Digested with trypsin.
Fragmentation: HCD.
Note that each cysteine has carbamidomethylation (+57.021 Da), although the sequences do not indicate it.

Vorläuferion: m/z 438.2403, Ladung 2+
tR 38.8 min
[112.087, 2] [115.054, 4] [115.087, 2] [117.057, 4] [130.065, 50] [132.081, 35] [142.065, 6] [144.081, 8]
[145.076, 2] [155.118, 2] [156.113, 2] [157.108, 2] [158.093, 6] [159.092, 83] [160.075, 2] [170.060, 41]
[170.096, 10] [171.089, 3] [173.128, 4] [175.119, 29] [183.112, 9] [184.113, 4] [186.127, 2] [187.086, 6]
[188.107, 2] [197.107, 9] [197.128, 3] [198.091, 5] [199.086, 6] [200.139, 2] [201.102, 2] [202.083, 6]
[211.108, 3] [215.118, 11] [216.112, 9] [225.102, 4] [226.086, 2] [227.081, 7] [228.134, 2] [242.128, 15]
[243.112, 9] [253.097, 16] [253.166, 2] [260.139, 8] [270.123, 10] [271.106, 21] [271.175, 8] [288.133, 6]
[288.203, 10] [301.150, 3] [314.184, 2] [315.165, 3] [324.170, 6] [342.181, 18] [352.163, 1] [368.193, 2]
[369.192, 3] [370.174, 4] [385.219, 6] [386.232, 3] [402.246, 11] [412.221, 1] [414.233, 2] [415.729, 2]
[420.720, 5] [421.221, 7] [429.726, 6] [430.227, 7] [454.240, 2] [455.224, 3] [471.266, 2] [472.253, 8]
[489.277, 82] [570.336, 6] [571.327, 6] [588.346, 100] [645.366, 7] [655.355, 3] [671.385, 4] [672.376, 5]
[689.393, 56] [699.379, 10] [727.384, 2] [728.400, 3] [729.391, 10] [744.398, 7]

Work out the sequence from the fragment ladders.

At charge 2+, a precursor m/z of 438.2403 gives a neutral mass of 874.466 Da.

Series: y; read from: C-terminus; start: water plus a proton (19.018):
y1 175.119: +156.101 = R
y2 288.203: +113.084 = L/I
y3 402.246: +114.043 = N
y4 489.277: +87.031 = S
y5 588.346: +99.069 = V
y6 689.393: +101.047 = T
How far from the last y ion to MH+? 186.08 = W

The assignment is WTVSNLR, and calculation gives its mass as 874.466 Da. These steps cannot tell L from I.

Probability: 99%
Fragment ions: imm R-NH3 at 112.087 | y1-H2O at 157.108 | y1-NH3 at 158.093 | imm W at 159.092 | y1 at 175.119 | internal NL-CO at 200.139 | internal SN at 202.083 | internal NL at 228.134 | a2 at 260.139 | b2-H2O at 270.123 | y2-NH3 at 271.175 | b2 at 288.133 | y2 at 288.203 | internal VSN at 301.150 | internal SNL at 315.165 | b3-H2O at 369.192 | y3-NH3 at 385.219 | y3 at 402.246 | internal VSNL at 414.233 | prec-NH3++ at 429.726 | y4-H2O at 471.266 | y4-NH3 at 472.253 | y4 at 489.277 | y5-H2O at 570.336 | y5 at 588.346 | y6-H2O at 671.385 | y6 at 689.393